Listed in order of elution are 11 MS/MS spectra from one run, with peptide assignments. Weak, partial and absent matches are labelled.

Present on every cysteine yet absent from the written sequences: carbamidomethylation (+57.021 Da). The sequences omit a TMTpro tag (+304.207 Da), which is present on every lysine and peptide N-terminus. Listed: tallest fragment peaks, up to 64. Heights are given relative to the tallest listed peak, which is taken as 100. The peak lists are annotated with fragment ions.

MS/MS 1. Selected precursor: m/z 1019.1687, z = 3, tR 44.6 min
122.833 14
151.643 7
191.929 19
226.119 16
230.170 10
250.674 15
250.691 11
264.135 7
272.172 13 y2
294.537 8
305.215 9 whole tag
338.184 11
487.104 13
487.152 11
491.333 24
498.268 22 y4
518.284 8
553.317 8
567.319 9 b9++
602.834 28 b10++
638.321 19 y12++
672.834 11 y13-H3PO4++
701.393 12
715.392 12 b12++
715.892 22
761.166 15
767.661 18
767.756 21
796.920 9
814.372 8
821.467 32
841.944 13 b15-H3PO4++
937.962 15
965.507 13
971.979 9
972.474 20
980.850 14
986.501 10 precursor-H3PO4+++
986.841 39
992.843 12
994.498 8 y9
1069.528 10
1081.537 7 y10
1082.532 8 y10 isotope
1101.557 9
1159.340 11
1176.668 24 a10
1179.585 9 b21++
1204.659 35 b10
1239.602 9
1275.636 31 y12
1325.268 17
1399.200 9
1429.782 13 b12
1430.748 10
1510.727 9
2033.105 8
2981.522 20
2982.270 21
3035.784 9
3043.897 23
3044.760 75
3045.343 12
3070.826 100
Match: RSPASSGSVAPQPSS(ph)PPSPAQAEPEPR
Estimated confidence: 85%
Formula: C120[13C]7H205N36[15N]2O47P
Organism: Mus musculus
Order not shown by the fragments: R1-V9, P11-Q12, P13-S15, P19-Q21, A22-E23, P24-E25, P26-R27

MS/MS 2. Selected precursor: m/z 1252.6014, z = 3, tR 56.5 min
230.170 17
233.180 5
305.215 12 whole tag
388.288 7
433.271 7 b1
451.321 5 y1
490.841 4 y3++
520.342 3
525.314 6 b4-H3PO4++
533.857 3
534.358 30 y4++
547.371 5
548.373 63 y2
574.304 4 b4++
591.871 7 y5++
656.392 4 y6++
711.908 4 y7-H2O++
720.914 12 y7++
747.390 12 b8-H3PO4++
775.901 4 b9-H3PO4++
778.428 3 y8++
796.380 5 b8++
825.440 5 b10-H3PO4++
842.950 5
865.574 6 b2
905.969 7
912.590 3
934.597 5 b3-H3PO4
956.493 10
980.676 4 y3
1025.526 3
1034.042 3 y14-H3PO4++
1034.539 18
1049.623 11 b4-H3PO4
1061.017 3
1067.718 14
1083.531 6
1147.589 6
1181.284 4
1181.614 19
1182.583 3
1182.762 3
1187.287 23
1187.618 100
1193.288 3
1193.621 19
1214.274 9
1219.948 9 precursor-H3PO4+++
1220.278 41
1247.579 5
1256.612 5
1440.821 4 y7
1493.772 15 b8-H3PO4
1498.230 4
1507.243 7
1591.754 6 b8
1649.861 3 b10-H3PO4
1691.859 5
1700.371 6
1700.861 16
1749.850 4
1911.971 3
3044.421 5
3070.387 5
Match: QKS(ph)DAEEDGVTGS(ph)QDEEDSKPK
Estimated confidence: 60%
Other contenders: QKS(ph)DAEEDGVT(ph)GSQDEEDSKPK, probability 35%
Same sequence; the site is what is uncertain.
Organism: Mus musculus

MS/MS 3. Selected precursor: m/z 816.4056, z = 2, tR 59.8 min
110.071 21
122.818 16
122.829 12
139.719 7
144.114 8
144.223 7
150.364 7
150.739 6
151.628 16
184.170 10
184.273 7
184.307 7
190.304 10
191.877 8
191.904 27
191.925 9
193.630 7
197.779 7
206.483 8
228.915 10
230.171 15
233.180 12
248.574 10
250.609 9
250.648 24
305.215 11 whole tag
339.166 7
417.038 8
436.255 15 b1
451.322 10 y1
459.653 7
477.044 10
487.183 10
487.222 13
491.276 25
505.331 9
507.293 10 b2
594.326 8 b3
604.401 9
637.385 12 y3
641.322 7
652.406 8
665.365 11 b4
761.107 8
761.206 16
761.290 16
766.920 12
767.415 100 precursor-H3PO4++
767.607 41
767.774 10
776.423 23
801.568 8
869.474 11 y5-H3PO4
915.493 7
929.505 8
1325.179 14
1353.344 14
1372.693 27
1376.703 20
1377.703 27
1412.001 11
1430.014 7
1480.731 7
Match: MASAYS(ph)GEK
Estimated confidence: 95%
Formula: C55[13C]14H113N12[15N]4O24PS
Organism: Mus musculus
Order not shown by the fragments: Y5-S6, G7-E8

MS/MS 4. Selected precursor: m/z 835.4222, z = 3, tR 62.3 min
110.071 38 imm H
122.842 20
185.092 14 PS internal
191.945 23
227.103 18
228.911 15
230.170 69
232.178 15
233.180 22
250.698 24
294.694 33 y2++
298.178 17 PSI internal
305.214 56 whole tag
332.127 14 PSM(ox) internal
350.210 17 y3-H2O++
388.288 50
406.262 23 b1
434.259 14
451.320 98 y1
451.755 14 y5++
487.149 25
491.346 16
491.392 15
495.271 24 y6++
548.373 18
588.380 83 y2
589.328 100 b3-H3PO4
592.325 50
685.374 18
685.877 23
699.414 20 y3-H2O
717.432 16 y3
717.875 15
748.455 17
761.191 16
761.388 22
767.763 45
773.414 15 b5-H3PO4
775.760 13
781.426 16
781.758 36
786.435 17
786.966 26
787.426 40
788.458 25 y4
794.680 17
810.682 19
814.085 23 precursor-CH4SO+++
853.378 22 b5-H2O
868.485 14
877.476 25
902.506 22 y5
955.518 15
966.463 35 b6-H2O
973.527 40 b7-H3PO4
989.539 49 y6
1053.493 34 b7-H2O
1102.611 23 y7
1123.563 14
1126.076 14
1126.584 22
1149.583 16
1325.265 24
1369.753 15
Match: TNS(ph)PSISPSM(ox)LSNAEHK
Estimated confidence: 99%
Formula: C90[13C]14H173N24[15N]4O38PS
Organism: Mus musculus
Order not shown by the fragments: N2-M10

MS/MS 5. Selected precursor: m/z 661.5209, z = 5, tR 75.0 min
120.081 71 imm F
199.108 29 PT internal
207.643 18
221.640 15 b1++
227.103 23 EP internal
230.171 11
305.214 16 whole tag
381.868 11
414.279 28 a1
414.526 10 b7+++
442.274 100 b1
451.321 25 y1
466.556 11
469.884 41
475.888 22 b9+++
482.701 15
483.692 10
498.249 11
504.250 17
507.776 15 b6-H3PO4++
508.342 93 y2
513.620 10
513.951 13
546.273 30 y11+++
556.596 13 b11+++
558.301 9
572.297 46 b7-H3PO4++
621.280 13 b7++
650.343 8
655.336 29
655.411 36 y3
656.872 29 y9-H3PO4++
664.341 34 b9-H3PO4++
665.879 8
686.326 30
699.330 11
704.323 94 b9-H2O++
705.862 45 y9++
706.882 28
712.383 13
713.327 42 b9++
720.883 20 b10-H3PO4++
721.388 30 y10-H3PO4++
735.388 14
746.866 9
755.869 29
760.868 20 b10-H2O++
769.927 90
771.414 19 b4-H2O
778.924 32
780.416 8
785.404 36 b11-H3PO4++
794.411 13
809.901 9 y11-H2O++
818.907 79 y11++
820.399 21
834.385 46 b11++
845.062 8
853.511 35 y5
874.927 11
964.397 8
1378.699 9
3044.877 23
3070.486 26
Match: HPSYRS(ph)EPSLEPESFRS(ph)PTFGK
Estimated confidence: 70%
Other contenders: HPS(ph)YRSEPSLEPESFRS(ph)PTFGK, probability 20%; HPSYRS(ph)EPSLEPES(ph)FRSPTFGK, probability 5%
Same sequence; the site is what is uncertain.
Organism: Mus musculus

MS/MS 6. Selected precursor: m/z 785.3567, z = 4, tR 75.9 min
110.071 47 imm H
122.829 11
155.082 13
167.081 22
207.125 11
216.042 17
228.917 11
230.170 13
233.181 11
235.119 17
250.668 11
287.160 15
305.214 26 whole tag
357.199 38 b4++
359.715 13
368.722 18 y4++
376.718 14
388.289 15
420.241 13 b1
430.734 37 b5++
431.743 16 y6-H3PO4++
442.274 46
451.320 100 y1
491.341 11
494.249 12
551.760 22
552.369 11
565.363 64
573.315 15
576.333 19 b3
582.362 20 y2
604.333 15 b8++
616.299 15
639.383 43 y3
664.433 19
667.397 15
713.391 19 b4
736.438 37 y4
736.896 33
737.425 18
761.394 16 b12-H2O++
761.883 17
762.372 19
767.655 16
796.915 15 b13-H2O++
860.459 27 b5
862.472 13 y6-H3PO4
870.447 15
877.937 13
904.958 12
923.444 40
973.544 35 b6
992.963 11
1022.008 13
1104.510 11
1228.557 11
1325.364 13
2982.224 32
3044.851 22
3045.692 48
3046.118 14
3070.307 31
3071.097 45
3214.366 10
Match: DGVHFLPHASSSAQS(ph)P(ox)CGS(ph)PGMK
Estimated confidence: 45%
Other contenders: DGVHFLPH(ox)ASSSAQS(ph)PCGS(ph)PGMK, probability 40%; DGVHFLP(ox)HASSSAQS(ph)PCGS(ph)PGMK, probability 10%
Same sequence; the site is what is uncertain.
Organism: Mus musculus

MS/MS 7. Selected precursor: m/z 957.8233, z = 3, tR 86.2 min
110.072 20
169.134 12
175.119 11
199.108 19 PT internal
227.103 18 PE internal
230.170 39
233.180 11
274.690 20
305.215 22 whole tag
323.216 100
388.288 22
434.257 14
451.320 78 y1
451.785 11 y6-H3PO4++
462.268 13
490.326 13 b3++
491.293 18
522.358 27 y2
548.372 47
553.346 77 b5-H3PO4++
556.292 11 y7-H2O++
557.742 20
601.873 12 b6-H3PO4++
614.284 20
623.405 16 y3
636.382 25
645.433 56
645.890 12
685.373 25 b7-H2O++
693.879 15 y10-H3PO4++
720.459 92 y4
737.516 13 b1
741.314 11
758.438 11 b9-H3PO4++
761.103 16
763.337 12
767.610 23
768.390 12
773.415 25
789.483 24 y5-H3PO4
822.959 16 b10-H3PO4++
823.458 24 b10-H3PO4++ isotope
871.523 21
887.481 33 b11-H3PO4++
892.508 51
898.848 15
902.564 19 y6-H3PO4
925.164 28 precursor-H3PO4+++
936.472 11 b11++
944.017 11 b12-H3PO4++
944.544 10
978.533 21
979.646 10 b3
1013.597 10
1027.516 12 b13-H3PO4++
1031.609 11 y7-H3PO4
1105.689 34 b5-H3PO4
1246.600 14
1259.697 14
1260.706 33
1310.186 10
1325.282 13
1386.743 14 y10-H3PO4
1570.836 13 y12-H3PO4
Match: KLEGS(ph)PSPEEELS(ph)PTAK
Estimated confidence: 99%
Formula: C101[13C]21H204N22[15N]6O45P2
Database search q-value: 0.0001
Order not shown by the fragments: L2-E3, G4-E11, L12-S13

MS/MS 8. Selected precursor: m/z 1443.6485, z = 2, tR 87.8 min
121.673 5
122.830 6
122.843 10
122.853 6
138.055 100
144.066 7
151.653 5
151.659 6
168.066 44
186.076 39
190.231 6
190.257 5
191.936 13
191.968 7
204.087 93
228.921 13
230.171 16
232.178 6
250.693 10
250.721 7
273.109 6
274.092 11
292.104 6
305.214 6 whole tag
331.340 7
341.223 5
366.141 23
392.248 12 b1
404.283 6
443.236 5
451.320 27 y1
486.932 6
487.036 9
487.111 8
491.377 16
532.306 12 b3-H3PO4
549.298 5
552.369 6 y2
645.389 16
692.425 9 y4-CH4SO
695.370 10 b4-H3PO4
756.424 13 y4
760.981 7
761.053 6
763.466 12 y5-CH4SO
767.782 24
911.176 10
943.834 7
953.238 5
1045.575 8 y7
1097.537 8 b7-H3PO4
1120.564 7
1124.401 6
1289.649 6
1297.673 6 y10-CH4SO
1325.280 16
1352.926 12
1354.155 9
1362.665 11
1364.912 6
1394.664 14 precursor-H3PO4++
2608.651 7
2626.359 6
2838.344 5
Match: SAS(ph)YCLENSEDNSFAAGM(ox)TK
Estimated confidence: 85%
Other contenders: S(ph)ASYCLENSEDNSFAAGM(ox)TK, probability 5%
Same sequence; the site is what is uncertain.
Formula: C105[13C]14H187N26[15N]4O46PS2
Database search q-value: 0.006
Organism: Mus musculus
Order not shown by the fragments: A2-S13, F14-A16, G17-M18

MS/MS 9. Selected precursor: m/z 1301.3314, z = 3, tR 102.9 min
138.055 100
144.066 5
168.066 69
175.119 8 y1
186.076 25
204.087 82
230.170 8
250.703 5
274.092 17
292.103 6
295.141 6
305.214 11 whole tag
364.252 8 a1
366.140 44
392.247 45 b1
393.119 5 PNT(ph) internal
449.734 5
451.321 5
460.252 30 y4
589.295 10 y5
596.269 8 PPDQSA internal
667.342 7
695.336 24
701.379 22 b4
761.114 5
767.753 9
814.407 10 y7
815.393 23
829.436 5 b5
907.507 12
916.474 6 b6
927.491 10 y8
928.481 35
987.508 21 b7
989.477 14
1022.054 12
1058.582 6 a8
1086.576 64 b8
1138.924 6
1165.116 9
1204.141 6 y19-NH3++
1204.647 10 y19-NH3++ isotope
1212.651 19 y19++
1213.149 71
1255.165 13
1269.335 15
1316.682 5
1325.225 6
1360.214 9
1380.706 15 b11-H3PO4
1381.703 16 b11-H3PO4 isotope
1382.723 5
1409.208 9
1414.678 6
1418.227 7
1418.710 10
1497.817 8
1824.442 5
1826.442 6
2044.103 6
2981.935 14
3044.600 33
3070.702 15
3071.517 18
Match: SPPDQSAVPNT(ph)PPSTPVKLEEDLPQEPTSR
Estimated confidence: 85%
Formula: C154[13C]14H272N39[15N]4O60P
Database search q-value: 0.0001
Organism: Mus musculus
Order not shown by the fragments: P2-D4, P9-T11, P12-D22, P24-Q25, P27-S29

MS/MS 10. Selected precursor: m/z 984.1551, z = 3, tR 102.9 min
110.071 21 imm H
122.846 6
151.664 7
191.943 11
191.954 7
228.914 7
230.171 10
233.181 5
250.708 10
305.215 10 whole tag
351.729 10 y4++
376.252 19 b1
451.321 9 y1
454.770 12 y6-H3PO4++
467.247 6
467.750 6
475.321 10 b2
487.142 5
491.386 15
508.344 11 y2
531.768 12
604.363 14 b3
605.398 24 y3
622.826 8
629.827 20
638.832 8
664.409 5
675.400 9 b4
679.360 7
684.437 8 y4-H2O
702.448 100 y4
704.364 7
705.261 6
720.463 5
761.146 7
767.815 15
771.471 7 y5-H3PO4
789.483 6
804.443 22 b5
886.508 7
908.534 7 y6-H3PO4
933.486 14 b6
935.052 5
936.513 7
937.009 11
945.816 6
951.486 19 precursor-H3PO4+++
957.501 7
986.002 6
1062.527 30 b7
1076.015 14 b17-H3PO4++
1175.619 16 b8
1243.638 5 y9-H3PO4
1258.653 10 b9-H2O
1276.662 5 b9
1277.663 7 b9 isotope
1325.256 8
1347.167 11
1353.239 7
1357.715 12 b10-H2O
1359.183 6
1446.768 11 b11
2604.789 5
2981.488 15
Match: AVEAEEELTVAYGYDHS(ph)PPGK
Estimated confidence: 99%
Formula: C116[13C]14H199N26[15N]4O45P
Organism: Mus musculus
Order not shown by the fragments: V10-A11, Y12-S17

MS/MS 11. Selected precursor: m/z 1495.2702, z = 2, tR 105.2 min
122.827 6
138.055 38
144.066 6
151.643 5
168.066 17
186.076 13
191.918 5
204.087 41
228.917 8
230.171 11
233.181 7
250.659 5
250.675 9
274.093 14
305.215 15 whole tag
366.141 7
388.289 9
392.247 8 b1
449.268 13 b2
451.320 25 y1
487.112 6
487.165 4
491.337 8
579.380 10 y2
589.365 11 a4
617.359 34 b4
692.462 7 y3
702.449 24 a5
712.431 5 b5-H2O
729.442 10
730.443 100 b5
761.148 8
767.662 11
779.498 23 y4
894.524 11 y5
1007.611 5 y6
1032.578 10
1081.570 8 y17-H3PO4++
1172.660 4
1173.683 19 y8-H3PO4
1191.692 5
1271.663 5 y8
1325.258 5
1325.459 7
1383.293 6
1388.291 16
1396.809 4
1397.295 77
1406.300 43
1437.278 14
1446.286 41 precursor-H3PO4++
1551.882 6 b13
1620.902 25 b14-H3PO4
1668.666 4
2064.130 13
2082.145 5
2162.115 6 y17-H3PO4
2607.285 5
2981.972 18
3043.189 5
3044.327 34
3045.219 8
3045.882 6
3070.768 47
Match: SGPALPPEGTLARS(ph)PS(ph)IDSIQK
Estimated confidence: 98%
Formula: C112[13C]14H213N29[15N]4O45P2
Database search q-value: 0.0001
Organism: Mus musculus
Order not shown by the fragments: P3-A4, P6-R13, P15-S16

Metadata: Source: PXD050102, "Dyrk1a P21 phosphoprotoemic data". Species of origin: Mus musculus. Recorded for this sample: material: whole brain; time: postnatal day 21; extract: phosphopeptide immunoaffinity enrichment. Digestion enzyme: trypsin. Recorded with HCD fragmentation (instrument: Orbitrap Fusion).